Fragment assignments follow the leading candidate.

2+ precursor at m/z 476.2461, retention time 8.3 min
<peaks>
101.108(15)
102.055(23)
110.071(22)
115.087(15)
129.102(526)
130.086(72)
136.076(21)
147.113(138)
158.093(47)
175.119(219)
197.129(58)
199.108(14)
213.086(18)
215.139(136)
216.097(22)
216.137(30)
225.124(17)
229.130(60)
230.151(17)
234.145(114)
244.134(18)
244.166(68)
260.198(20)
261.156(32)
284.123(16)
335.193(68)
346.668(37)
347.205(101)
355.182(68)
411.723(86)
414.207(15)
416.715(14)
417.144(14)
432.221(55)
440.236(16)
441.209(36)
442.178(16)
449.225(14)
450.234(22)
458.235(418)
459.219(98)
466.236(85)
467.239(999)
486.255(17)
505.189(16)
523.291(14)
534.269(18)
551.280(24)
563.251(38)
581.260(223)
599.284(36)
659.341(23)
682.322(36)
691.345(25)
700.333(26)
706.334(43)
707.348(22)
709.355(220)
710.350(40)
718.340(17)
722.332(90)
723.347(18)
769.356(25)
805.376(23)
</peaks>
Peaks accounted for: y1 at 147.113; y2 at 234.145; y3 at 335.193; y4 at 466.236; y5 at 581.260; y6 at 709.355; y6++ at 355.182; y7++ at 411.723; b4 at 486.255; b6 at 718.340; b7 at 805.376; y1-H2O at 129.102; y1-NH3 at 130.086; y2-H2O at 216.137; y5-H2O at 563.251; y6-H2O at 691.345; y6-NH3++ at 346.668; b2-H2O at 225.124; b5-H2O at 599.284; b6-H2O at 700.333; a1 at 102.055; a2 at 215.139; parent-H2O++ at 467.239; Imm-K at 101.108
Assignment: ELKDMTSK (99%)
Monoisotopic mass: 950.4743 Da
Source protein: Conserved hypothetical archaeal protein (MMP1721, Q6LWI8)
Species: Methanococcus maripaludis
Precursor neutral mass: 950.478 Da
Residues the ladder does not order: none

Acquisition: Organisms in this study: Nitratidesulfovibrio vulgaris str. Hildenborough and Methanococcus maripaludis S2. Sample conditions: treatment: monoculture; material: whole cells; medium: CCMA medium, anaerobic, 37 °C; time: stationary phase. Proteins were subjected to digestion with trypsin. MS2 spectra: HCD, acquired on Orbitrap Exploris 480.